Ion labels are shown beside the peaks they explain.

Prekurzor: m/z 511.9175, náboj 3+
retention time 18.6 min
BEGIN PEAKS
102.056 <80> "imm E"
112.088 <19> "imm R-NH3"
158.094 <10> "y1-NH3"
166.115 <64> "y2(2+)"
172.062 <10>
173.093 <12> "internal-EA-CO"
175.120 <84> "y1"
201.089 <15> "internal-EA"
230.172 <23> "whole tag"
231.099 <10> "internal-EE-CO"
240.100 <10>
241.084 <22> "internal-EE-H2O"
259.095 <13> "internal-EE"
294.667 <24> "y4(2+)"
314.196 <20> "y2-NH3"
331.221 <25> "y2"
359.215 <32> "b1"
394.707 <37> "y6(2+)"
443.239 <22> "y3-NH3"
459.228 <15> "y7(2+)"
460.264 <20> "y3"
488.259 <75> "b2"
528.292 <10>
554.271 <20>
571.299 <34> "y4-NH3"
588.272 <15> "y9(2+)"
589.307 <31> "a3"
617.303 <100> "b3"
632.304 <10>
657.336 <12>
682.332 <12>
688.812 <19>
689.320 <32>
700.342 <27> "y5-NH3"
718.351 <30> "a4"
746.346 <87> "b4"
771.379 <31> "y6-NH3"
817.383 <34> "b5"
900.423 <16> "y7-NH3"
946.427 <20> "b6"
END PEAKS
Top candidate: (+229.16)-EEEEAEQERR [secure, 99%]
Molecular formula: C58[13C]4H101N18[15N]O26; Explained intensity: 89%; Cleavages seen: 9 of 9; Taxon: Homo sapiens; Residues the ladder does not order: none

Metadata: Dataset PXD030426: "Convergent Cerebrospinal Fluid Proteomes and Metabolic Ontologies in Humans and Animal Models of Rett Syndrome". Species listed for the study: Homo sapiens and Rattus norvegicus. Digestion protease: trypsin. Mass spectrometer Orbitrap Fusion Lumos, fragmentation HCD.